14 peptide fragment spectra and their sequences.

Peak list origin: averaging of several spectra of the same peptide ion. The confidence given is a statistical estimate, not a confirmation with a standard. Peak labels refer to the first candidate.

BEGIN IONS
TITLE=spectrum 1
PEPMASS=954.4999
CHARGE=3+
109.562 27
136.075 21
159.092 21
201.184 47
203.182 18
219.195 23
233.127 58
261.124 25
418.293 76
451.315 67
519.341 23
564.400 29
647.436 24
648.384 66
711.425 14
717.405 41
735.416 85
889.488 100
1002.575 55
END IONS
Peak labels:
451.315: y_1
564.400: y_2
711.425: y_3
418.293: b_1
519.341: b_2
648.384: b_3
735.416: b_4
889.488: b_6
1002.575: b_7
647.436: y_3-CH4SO
717.405: b_4-H2O
233.127: int(PY-CO)
261.124: int(PY)
136.075: imm(Y)
159.092: imm(W)
Candidates: {"(itraq8)-LTESPGLINSSPYEDGWM(ox)IK(itraq8)": "probable"}
Formula: C114[13C]14H201N29[15N]2O40S
Theoretical neutral mass: 2860.4778 Da
Cleavages seen: 9 of 19
Order not shown by the fragments: P5-G6, I8-W17

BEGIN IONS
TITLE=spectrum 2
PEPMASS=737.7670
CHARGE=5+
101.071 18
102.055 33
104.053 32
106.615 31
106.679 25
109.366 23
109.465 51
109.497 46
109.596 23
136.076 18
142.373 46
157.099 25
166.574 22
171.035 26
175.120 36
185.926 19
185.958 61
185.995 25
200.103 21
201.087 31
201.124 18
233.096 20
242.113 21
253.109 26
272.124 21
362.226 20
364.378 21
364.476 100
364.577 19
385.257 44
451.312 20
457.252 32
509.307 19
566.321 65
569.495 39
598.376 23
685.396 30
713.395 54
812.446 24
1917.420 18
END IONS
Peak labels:
175.120: y_1
385.257: y_3
598.376: y_5
362.226: b_1
509.307: b_2
566.321: b_3
713.395: b_4
812.446: b_5
685.396: a_4
272.124: int(AAE)
101.071: imm(Q)
102.055: imm(E)
104.053: imm(M)
136.076: imm(Y)
Candidates: {"(itraq8)-GFGFVTMSTAAEVEAAAQQFNGYEFEGRPLR": "probable"}
Formula: C158[13C]7H246N43[15N]O50S
Theoretical neutral mass: 3683.7985 Da
Cleavages seen: 8 of 30
Protein match: 29 kDa ribonucleoprotein, chloroplastic (CP29A, Q43349)
Order not shown by the fragments: T6-E26, G27-R28, P29-L30

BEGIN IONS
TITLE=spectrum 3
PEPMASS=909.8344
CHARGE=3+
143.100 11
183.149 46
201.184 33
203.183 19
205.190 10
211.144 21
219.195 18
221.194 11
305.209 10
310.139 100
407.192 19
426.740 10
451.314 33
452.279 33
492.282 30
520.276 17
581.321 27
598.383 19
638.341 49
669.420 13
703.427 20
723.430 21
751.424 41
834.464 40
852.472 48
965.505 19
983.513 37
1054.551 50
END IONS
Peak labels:
451.314: y_1
598.383: y_2
669.420: y_3
452.279: b_1
581.321: b_2
638.341: b_3
751.424: b_4
852.472: b_5
983.513: b_6
1054.551: b_7
834.464: b_5-H2O
965.505: b_6-H2O
723.430: a_4
183.149: int(PI-CO)
211.144: int(PI)
310.139: int(PPD)
407.192: int(PPDP)
520.276: int(PPDPI)
305.209: intact tag
Candidates: {"(itraq8)-FEGITMAPPDPILGVSEAFK(itraq8)": "secure"}
Formula: C112[13C]14H199N27[15N]2O35S
Theoretical neutral mass: 2726.4814 Da
Cleavages seen: 10 of 19
Protein match: Aspartate aminotransferase, chloroplastic (ASP5, P46248)
Order not shown by the fragments: P8-E17

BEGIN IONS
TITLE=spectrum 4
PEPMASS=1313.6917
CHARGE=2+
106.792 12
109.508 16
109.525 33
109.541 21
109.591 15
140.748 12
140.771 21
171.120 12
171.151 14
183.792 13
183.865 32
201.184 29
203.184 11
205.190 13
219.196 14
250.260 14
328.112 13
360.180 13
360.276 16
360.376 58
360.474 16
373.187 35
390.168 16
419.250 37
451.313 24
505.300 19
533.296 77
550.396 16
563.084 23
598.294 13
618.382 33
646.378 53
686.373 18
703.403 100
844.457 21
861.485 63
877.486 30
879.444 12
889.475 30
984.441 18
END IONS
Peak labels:
451.313: y_1
877.486: y_5
419.250: b_1
533.296: b_2
646.378: b_3
703.403: b_4
889.475: b_5
686.373: b_4-NH3
505.300: a_2
618.382: a_3
861.485: a_5
328.112: int(PDD)
373.187: int(PFQ)
390.168: int(PYE)
Candidates: {"(itraq8)-NNLGWPYEPFQVPDDVK(itraq8)": "secure"}
Formula: C108[13C]14H180N28[15N]2O34
Theoretical neutral mass: 2625.3689 Da
Cleavages seen: 7 of 16
Protein match: Transketolase-1, chloroplastic (TKL-1, Q8RWV0)
Order not shown by the fragments: P6-V12, P13-V16

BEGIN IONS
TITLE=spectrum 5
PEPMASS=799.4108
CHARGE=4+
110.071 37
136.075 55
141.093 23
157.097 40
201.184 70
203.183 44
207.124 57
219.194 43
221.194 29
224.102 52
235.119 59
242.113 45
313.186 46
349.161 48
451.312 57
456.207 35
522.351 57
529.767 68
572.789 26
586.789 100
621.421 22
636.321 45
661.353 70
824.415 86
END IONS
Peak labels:
451.312: y_1
522.351: y_2
621.421: y_3
661.353: b_4
824.415: b_5
529.767: b_7++
586.789: b_8++
636.321: b_9++
157.097: int(GV)
207.124: int(PH-CO)
224.102: int(PSG-H2O)
235.119: int(PH)
242.113: int(PSG)
313.186: int(NVV)
349.161: int(PHN)
456.207: int(PSGVD)
110.071: imm(H)
136.075: imm(Y)
Candidates: {"(itraq8)-NNAGYPHNVVFDEDEIPSGVDVAK(itraq8)": "probable"}
Formula: C127[13C]14H216N36[15N]2O46
Theoretical neutral mass: 3193.6141 Da
Cleavages seen: 8 of 23
Protein match: Plastocyanin major isoform, chloroplastic (DRT112, P42699)
Order not shown by the fragments: N1-G4, P6-H7, V10-D21

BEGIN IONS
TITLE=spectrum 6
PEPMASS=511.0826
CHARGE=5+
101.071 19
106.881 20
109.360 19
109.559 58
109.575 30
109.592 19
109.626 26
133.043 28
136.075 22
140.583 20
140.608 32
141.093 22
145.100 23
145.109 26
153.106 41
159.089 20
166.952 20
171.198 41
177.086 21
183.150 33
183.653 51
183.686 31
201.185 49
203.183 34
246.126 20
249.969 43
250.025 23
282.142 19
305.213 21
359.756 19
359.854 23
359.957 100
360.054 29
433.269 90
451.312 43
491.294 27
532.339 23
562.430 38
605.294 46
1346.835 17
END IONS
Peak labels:
177.086: y_2
605.294: y_6
433.269: b_1
532.339: b_2
101.071: imm(Q)
133.043: imm(C(cam))
136.075: imm(Y)
305.213: intact tag
Candidates: {"(itraq8)-QVQC(cam)ISFIAYK(itraq8)PPSFTG": "probable"}
Formula: C104[13C]14H183N27[15N]2O31S
Theoretical neutral mass: 2550.3766 Da
Cleavages seen: 4 of 16
Protein match: Ribulose bisphosphate carboxylase small subunit 1A, chloroplastic (RBCS-1A, P10795)
Order not shown by the fragments: Q3-K11, P12-F15, T16-G17

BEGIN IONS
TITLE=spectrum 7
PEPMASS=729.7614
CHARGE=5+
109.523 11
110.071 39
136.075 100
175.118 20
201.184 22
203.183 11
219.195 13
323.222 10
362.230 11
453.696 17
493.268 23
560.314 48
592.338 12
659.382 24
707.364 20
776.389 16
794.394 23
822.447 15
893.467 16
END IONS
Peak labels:
175.118: y_1
560.314: y_5
659.382: y_6
822.447: y_7
362.230: b_1
493.268: b_2
592.338: b_3
707.364: b_4
794.394: b_5
893.467: b_6
776.389: b_5-H2O
110.071: imm(H)
136.075: imm(Y)
Candidates: {"(itraq8)-GMVDSVFQAPM(ox)GTGTHHAVLSSYEYVSQGLR": "probable"}
Formula: C152[13C]7H246N43[15N]O50S2
Theoretical neutral mass: 3643.7706 Da
Cleavages seen: 10 of 30
Protein match: Ribulose bisphosphate carboxylase/oxygenase activase, chloroplastic (RCA, P10896)
Order not shown by the fragments: F7-E24, S27-L30

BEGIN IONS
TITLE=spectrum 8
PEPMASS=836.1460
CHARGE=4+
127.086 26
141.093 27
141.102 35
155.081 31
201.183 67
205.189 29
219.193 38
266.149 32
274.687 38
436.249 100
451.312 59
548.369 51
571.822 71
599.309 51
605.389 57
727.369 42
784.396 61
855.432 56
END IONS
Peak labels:
451.312: y_1
548.369: y_2
274.687: y_2++
605.389: y_3
571.822: y_10++
436.249: b_1
599.309: b_2
727.369: b_3
784.396: b_4
855.432: b_5
127.086: int(GP-CO)
155.081: int(GP)
266.149: int(APP)
Candidates: {"(itraq8)-MYQGAGGEAGGPGASGMDDDAPPASGGAGPK(itraq8)": "probable"}
Formula: C125[13C]14H217N39[15N]2O50S2
Theoretical neutral mass: 3340.5550 Da
Cleavages seen: 9 of 30
Protein match: Heat shock 70 kDa protein 1 (HSP70-1, P22953)
Order not shown by the fragments: G6-A21, P22-A28

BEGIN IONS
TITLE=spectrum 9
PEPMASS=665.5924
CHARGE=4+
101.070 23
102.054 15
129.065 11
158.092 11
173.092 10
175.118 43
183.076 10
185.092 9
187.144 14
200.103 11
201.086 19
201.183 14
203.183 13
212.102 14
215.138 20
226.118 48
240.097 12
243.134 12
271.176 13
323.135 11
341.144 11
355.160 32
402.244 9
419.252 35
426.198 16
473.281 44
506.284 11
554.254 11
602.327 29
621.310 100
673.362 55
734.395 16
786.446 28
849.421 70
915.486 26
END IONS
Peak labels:
175.118: y_1
402.244: y_3
473.281: y_4
602.327: y_5
673.362: y_6
786.446: y_7
915.486: y_8
419.252: b_1
506.284: b_2
621.310: b_3
734.395: b_4
849.421: b_5
158.092: y_1-NH3
271.176: y_2-NH3
173.092: int(EA-CO)
183.076: int(EA-H2O)
187.144: int(TL-CO)
200.103: int(AQ)
201.086: int(EA)
215.138: int(TL)
226.118: int(PQ)
243.134: int(LE)
341.144: int(DPQ)
355.160: int(PQE)
426.198: int(PQEA)
554.254: int(PQEAQ)
101.070: imm(Q)
102.054: imm(E)
Candidates: {"(itraq8)-NSDIDPQEAQQTLEIAEANLR": "secure"}
Formula: C104[13C]7H183N32[15N]O42
Theoretical neutral mass: 2658.3404 Da
Cleavages seen: 12 of 20
Protein match: ATP synthase epsilon chain, chloroplastic (atpE, P09468)
Order not shown by the fragments: P6-L13, N19-L20

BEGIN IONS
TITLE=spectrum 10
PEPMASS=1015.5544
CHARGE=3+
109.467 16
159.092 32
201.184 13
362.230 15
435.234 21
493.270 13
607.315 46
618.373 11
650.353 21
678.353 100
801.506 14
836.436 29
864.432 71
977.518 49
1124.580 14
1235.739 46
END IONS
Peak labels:
435.234: y_3
1235.739: y_8
618.373: y_8++
362.230: b_1
493.270: b_2
607.315: b_3
678.353: b_4
864.432: b_5
977.518: b_6
1124.580: b_7
650.353: a_4
836.436: a_5
801.506: int(PSAIK(itraq8))
159.092: imm(W)
Candidates: {"(itraq8)-GMNAWLFVQTDEIPSAIK(itraq8)PYR": "probable"}
Formula: C126[13C]14H218N34[15N]2O37S
Theoretical neutral mass: 3043.6415 Da
Cleavages seen: 9 of 20
Protein match: Large ribosomal subunit protein uL10c (RPL10, Q9FY50)
Order not shown by the fragments: V8-I13, P14-K18, P19-R21

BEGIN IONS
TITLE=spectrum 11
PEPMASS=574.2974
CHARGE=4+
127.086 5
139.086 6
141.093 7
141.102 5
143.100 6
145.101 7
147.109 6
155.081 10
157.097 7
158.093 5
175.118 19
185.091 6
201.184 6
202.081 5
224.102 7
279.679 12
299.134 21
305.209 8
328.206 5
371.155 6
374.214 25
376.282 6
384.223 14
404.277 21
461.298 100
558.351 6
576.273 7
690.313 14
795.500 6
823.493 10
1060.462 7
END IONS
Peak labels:
175.118: y_1
374.214: y_3
576.273: y_5
690.313: y_6
1060.462: y_10
404.277: b_1
461.298: b_2
558.351: b_3
823.493: b_6
158.093: y_1-NH3
376.282: a_1
795.500: a_6
127.086: int(GP-CO)
155.081: int(GP)
157.097: int(PS-CO)
185.091: int(PS)
202.081: int(NS)
299.134: int(PSGG)
371.155: int(PGTD)
305.209: intact tag
Candidates: {"(itraq8)-VGPPPAPSGGLPGTDNSDQAR": "probable"}
Formula: C90[13C]7H156N29[15N]O34
Theoretical neutral mass: 2293.1605 Da
Cleavages seen: 9 of 20
Order not shown by the fragments: P4-A6, P7-L11, P12-D15, S17-D18, Q19-A20

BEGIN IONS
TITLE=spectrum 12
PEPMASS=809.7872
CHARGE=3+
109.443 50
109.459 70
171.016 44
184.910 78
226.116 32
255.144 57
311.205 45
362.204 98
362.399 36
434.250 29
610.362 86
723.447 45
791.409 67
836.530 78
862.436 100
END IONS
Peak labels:
610.362: y_6
723.447: y_7
836.530: y_8
434.250: b_1
791.409: b_4
862.436: b_5
255.144: y_2-NH3
226.116: int(PAG)
Candidates: {"(itraq8)-Q(deam)LEDALTGMDLVIIPAGIPR": "probable"}
Formula: C101[13C]7H183N26[15N]O33S
Theoretical neutral mass: 2426.3398 Da
Cleavages seen: 6 of 19
Protein match: Malate dehydrogenase 2, peroxisomal (PMDH2, Q9ZP05)
Order not shown by the fragments: L2-D4, L6-V12, P15-R20

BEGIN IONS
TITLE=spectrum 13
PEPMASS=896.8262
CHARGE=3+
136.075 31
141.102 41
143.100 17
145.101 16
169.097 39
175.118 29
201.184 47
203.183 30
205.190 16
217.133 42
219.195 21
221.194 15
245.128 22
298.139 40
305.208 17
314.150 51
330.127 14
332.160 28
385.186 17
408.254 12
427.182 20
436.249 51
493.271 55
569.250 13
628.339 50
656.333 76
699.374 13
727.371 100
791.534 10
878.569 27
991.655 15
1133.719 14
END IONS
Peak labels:
175.118: y_1
791.534: y_4
878.569: y_5
991.655: y_6
1133.719: y_8
436.249: b_1
493.271: b_2
656.333: b_3
727.371: b_4
408.254: a_1
628.339: a_3
699.374: a_4
141.102: int(AP-CO)
169.097: int(AP)
217.133: int(PF-CO)
245.128: int(PF)
298.139: int(PAE)
330.127: int(AEE)
332.160: int(YAP)
427.182: int(PAEE)
569.250: int(PAEEAA)
136.075: imm(Y)
305.208: intact tag
Candidates: {"(itraq8)-MGYAPFSAPAEEAAISALK(itraq8)R": "probable"}
Formula: C107[13C]14H194N30[15N]2O34S
Theoretical neutral mass: 2687.4566 Da
Cleavages seen: 9 of 19
Protein match: Probable elongation factor 1-gamma 2 (At1g57720, Q9FVT2)
Order not shown by the fragments: P5-E12, A17-K19

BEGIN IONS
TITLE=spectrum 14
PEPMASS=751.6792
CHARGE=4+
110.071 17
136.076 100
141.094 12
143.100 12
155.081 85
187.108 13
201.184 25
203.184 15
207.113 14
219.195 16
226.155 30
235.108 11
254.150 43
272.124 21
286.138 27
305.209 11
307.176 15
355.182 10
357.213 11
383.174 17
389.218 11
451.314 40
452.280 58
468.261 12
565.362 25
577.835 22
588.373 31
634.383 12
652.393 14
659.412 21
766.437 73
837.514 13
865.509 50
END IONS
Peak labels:
451.314: y_1
588.373: y_2
659.412: y_3
577.835: y_8++
634.383: y_9++
452.280: b_1
565.362: b_2
652.393: b_3
766.437: b_4
865.509: b_5
837.514: a_5
155.081: int(PG)
207.113: int(YA-CO)
235.108: int(YA)
254.150: int(VPG)
272.124: int(GDV)
286.138: int(IGD)
383.174: int(PGPM)
110.071: imm(H)
136.076: imm(Y)
305.209: intact tag
Candidates: {"(itraq8)-FLSNVPGVYAIGDVIPGPMLAHK(itraq8)": "probable"}
Formula: C126[13C]14H223N33[15N]2O35S
Theoretical neutral mass: 3002.6877 Da
Cleavages seen: 10 of 22
Protein match: Dihydrolipoyl dehydrogenase 1, mitochondrial (LPD1, Q9M5K3)
Order not shown by the fragments: P6-V14, P16-L20

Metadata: Sample organism: Arabidopsis thaliana. The method of fragmentation was HCD.